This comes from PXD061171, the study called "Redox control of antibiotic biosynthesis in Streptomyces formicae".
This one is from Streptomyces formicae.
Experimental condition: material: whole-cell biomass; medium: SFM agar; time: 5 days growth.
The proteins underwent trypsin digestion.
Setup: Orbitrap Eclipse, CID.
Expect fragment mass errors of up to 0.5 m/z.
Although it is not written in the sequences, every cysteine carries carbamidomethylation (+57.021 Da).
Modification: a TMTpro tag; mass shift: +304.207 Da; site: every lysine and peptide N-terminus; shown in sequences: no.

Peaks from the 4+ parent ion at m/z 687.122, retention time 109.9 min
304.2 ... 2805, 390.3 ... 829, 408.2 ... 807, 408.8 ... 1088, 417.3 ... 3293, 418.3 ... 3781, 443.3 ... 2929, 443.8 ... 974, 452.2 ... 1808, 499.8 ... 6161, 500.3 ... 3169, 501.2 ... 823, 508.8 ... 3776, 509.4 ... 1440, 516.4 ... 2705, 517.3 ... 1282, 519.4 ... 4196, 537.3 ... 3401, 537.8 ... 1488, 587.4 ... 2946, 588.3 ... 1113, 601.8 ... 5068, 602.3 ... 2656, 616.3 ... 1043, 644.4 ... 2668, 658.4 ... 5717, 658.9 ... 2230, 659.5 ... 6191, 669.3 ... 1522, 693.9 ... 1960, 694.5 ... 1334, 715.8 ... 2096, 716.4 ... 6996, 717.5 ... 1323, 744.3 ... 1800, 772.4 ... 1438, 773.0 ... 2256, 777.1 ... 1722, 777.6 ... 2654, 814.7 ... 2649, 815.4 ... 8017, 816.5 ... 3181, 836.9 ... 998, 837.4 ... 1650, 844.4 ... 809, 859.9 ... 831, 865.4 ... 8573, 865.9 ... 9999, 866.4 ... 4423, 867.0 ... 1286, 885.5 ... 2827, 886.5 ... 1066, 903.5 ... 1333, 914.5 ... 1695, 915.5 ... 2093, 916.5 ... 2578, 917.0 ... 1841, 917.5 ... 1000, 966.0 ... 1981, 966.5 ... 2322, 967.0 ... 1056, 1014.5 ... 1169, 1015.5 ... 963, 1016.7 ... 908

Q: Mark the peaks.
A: 304.2 = y(2); 417.3 = y(3); 516.4 = y(4); 587.4 = y(5); 716.4 = y(6); 815.4 = y(7); 914.5 = y(8); 715.8 = y(13)(2+); 772.4 = y(14)(2+); 865.9 = y(16)(2+); 418.3 = b(1); 519.4 = b(2); 616.3 = b(3); 903.5 = b(6); 693.9 = b(11)(2+); 859.9 = b(14)(2+); 916.5 = b(15)(2+); 966.5 = b(16)(2+); 885.5 = b(6)-18; 390.3 = a(1); 588.3 = y(5)+i; 717.5 = y(6)+i; 886.5 = b(6)-18+i

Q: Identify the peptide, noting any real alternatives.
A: ITPAESLGELADCGLVVEAVLER (confidence 99%)

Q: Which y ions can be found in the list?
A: y2, y3, y4, y5, y6, y7, y8, y13, y14 and y16.

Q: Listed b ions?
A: b1, b2, b3, b6, b11, b14, b15 and b16.

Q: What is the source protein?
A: 3-hydroxyacyl-CoA dehydrogenase PaaC (KY5_4117, A0A291QCF9), residues 75 to 97.